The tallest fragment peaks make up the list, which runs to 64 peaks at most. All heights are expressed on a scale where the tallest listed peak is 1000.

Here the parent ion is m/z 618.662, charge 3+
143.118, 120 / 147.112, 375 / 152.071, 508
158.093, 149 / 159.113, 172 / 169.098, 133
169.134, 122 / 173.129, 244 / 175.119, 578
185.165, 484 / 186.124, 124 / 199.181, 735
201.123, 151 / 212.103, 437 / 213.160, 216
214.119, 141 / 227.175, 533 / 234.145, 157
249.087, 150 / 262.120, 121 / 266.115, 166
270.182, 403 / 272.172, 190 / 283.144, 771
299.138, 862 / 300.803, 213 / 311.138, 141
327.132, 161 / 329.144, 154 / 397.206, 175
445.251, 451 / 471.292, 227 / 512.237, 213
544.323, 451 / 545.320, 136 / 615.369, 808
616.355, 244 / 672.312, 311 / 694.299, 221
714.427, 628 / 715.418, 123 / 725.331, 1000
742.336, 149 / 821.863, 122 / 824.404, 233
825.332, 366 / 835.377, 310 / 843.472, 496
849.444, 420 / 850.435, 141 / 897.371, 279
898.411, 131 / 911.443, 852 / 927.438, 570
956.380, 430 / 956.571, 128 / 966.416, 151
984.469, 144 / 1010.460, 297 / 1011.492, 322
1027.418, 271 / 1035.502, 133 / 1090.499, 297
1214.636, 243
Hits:
  [+57.0215]-VPNSGKEEIEVAVQAAR 85%
PTMs: carbamidomethylation on the N-terminus
Calculated mass: 1852.9643 Da
Cleavages seen: 10 of 16
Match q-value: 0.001
Measured neutral mass: 1852.964 Da
Order not fixed by the main ion series: P2-G5, Q14-A16
Matched peaks: y6 (615.369) | y7 (714.427) | y1 (175.119) | y8 (843.472) | y4 (445.251) | y5 (544.323) | y16^2 (849.444) | VAV internal (270.182) | b9 (1011.492) | y11 (1214.636) | b5 (512.237) | y1-NH3 (158.093) | b8 (898.411) | y9 (956.571)

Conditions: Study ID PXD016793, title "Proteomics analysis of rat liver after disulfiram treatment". Taxonomy: Rattus norvegicus. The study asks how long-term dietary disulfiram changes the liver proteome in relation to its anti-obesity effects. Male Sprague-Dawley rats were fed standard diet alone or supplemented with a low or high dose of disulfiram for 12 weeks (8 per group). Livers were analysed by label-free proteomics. The sample: strain: Sprague-Dawley; material: liver; treatment: disulfiram; dose: 100 mg/kg body weight; medium: standard diet; time: 12 weeks. For digestion, trypsin was used. Recorded with HCD fragmentation (instrument: Q Exactive).